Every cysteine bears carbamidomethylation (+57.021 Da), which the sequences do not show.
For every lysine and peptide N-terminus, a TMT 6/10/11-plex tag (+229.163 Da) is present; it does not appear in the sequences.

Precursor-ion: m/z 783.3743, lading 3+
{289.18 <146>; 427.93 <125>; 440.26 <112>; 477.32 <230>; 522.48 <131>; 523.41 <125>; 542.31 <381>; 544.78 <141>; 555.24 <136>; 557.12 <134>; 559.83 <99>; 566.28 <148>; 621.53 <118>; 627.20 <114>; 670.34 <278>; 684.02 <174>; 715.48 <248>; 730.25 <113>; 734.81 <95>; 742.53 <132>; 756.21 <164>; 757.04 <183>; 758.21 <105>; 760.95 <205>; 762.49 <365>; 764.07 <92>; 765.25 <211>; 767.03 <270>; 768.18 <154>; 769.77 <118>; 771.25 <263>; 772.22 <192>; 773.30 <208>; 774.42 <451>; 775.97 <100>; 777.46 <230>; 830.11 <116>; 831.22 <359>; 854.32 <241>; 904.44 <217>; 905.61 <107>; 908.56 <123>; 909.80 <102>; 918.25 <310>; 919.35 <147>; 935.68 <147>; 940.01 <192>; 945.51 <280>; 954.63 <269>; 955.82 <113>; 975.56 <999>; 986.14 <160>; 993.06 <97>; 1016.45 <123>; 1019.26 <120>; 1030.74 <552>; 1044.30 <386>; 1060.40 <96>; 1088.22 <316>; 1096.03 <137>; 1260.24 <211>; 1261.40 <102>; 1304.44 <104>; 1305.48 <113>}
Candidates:
1. QALQDCVSELGSFEDQHR, very strong
PTMs: only the fixed ones
Bond coverage: 10 of 17
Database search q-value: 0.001
From protein: Nesprin-1 (Syne1, Q6ZWR6)
Taxon: Mus musculus
Order not shown by the fragments: Q1-L3, D5-V7, S8-E9, Q16-R18
Marked peaks:
{289.18 <146> unknown; 427.93 <125> unknown; 440.26 <112> y_3; 477.32 <230> unknown; 522.48 <131> unknown; 523.41 <125> unknown; 542.31 <381> b_3; 544.78 <141> y_9 2+; 555.24 <136> y_4; 557.12 <134> unknown; 559.83 <99> unknown; 566.28 <148> unknown; 621.53 <118> unknown; 627.20 <114> unknown; 670.34 <278> b_4; 684.02 <174> y_5; 715.48 <248> unknown; 730.25 <113> unknown; 734.81 <95> unknown; 742.53 <132> unknown; 756.21 <164> unknown; 757.04 <183> unknown; 758.21 <105> unknown; 760.95 <205> unknown; 762.49 <365> unknown; 764.07 <92> unknown; 765.25 <211> unknown; 767.03 <270> unknown; 768.18 <154> unknown; 769.77 <118> unknown; 771.25 <263> unknown; 772.22 <192> unknown; 773.30 <208> unknown; 774.42 <451> unknown; 775.97 <100> unknown; 777.46 <230> parent-H2O 3+; 830.11 <116> unknown; 831.22 <359> y_6; 854.32 <241> unknown; 904.44 <217> unknown; 905.61 <107> unknown; 908.56 <123> unknown; 909.80 <102> unknown; 918.25 <310> y_7; 919.35 <147> y_7 13C; 935.68 <147> unknown; 940.01 <192> unknown; 945.51 <280> unknown; 954.63 <269> unknown; 955.82 <113> unknown; 975.56 <999> y_8; 986.14 <160> unknown; 993.06 <97> unknown; 1016.45 <123> a_7; 1019.26 <120> unknown; 1030.74 <552> unknown; 1044.30 <386> b_7; 1060.40 <96> unknown; 1088.22 <316> y_9; 1096.03 <137> unknown; 1260.24 <211> unknown; 1261.40 <102> unknown; 1304.44 <104> y_11; 1305.48 <113> unknown}

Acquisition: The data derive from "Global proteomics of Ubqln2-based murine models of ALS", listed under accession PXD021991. Organisms in this study: Homo sapiens and Mus musculus. Sample conditions: material: hippocampus; tmt channels: Ubqln2 knockout and wild type littermates mixed; method: TMT10-plex SPS-MS3, Orbitrap Fusion; fraction: 12. The protease here was trypsin. Fragmentation used: CID. Low-resolution MS/MS; allow 0.5 m/z on fragment masses.